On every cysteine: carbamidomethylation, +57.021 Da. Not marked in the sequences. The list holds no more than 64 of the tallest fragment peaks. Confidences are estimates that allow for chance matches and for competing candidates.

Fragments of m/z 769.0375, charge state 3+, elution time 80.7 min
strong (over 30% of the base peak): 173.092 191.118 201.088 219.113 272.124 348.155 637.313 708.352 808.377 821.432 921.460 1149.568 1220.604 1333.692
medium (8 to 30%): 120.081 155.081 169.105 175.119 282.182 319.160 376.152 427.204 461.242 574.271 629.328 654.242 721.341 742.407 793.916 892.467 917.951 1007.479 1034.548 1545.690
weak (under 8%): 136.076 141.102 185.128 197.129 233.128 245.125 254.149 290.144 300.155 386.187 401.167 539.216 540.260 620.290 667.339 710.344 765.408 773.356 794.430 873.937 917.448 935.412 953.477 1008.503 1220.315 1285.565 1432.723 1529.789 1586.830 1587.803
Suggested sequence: AEAEASCGPVLADLLSFFHDR 0.99
Modified residues: only the fixed ones
Error: +2.7 ppm
Intensity explained: 52%
Bonds covered: 18 of 20
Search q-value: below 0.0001
Species: Brucella abortus
Precursor neutral mass: 2304.091 Da
Labelled peaks:
201.088 b2
808.377 y6
1220.604 y10
272.124 b3
173.092 a2
1149.568 y9
1333.692 y11
921.460 y7
120.081 imm F
1034.548 y8
155.081 int(GP)
175.119 y1
574.271 y4
721.341 y5
793.916 y14^2+
427.204 y3
917.951 y16^2+ isotope
873.937 y15^2+
917.448 y16^2+
765.408 y13^2+
1586.830 y14
254.149 int(GPV)
1008.503 y18-H2O^2+
197.129 int(PV)
290.144 y2
300.155 int(LAD)
401.167 b4
1529.789 y13
667.339 y11^2+
185.128 int(LA)

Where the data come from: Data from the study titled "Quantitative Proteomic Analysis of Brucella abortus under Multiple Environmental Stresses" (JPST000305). The sample was prepared from Brucella abortus. Recorded for this sample: strain: 104-M; material: cells. The protease here was trypsin. The data come from Q Exactive.